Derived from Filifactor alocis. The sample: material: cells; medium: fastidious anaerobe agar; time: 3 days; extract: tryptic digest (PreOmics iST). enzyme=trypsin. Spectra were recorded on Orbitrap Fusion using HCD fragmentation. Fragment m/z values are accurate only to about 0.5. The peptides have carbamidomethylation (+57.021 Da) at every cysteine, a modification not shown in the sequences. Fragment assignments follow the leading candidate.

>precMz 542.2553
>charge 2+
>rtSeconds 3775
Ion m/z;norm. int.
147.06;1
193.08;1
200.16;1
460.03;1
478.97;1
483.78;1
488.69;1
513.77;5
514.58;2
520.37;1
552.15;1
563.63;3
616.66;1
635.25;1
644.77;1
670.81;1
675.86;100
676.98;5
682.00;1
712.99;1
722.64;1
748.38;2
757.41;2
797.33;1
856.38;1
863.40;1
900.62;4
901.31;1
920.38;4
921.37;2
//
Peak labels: 147.06 [y1+], 920.38 [y8+], 921.37 [y8+ iso1]
Proposed peptide: YGDLDMLEK
Confidence: 90%
Other contenders: none found
PTMs: none
Elemental formula: C47H74N10O17S
Precursor error: +0.6 ppm
Explained intensity: 5%
Backbone bonds with an ion: 2 of 8
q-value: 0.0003
Organism: Filifactor alocis